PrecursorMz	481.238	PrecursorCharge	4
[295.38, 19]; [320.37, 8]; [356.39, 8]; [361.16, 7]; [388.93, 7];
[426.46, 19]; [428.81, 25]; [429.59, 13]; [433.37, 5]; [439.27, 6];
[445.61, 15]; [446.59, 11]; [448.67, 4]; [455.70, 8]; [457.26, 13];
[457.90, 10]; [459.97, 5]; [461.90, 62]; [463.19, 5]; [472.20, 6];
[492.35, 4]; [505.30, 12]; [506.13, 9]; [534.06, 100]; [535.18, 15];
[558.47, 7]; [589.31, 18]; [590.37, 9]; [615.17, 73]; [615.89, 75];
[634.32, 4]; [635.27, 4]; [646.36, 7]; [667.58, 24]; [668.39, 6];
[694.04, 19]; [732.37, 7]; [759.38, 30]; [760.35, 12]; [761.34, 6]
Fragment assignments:
- y3 +GER, 361.16
- y4 +M, 492.35
- y5 +P, 589.31
- y5++, 295.38
- y6 +G, 646.36
- y7 +P[+15.9949], 759.38
- y8++ +P, 428.81
- y9++ +G, 457.26
- b6++, 320.37
- b9++ +P[+15.9949]GT, 455.70
- b10++ +V, 505.30
- b11++ +G, 534.06
- b11+++, 356.39
- b13+++ +PP[+15.9949], 426.46
- b14++ +G, 667.58
- y5 isotope, 590.37
- y7 isotope, 760.35
Best hit: RGPRGDP[+15.9949]GTVGPP[+15.9949]GPMGER (confidence 0.70)
Measured neutral mass: 1920.923 Da

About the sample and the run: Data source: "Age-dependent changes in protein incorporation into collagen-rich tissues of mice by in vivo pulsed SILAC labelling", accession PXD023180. Species: Mus musculus. Recorded for this sample: treatment: pulsed SILAC heavy lysine diet. The digest was prepared with trypsin. The method of fragmentation was CID. Fragment masses are of low resolution, good to about 0.5 m/z.